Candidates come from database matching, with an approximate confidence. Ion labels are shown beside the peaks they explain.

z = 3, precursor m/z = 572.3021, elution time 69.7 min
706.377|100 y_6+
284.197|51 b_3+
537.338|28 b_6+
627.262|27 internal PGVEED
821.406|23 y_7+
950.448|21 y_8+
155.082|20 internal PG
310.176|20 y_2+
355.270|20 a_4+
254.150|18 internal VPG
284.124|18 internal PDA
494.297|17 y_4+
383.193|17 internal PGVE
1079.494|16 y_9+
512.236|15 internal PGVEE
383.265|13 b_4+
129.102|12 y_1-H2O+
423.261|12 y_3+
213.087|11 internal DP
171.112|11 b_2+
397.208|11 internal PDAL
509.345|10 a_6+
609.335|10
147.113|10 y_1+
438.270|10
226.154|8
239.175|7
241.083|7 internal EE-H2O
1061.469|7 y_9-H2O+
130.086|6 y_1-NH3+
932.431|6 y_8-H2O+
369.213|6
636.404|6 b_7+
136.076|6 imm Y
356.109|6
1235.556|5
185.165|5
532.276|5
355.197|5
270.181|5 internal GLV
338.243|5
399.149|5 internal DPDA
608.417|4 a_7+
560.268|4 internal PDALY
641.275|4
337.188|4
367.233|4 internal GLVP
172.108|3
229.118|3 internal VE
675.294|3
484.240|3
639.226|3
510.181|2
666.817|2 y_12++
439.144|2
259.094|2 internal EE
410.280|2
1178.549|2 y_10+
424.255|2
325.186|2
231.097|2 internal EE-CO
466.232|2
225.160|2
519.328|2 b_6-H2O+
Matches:
1. LGLVPGVEEDPDALYK (confident)
Modifications: none
Theoretical neutral mass: 1713.8825 Da
Precursor mass error: +1.1 ppm
Share of listed intensity explained: 84%
Backbone bonds with an ion: 12 of 15
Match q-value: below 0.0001
Protein match: Glutathione S-transferase (SMACR_12864, A0A8S8ZIX0)
Residues: 170-185
Measured neutral mass: 1713.884 Da
Order not fixed by the main ion series: L1-G2, P5-G6, P11-D12

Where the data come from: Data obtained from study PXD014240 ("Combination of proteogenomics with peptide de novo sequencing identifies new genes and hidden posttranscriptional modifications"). The material is from Sordaria macrospora. Recorded for this sample: strain: R19027 (wild type); genotype: wild type; genome: PRJNA391581; material: mycelium; time: 7 days; medium: BMM liquid medium; method: trypsin digestion, pH 8. The proteins underwent trypsin digestion.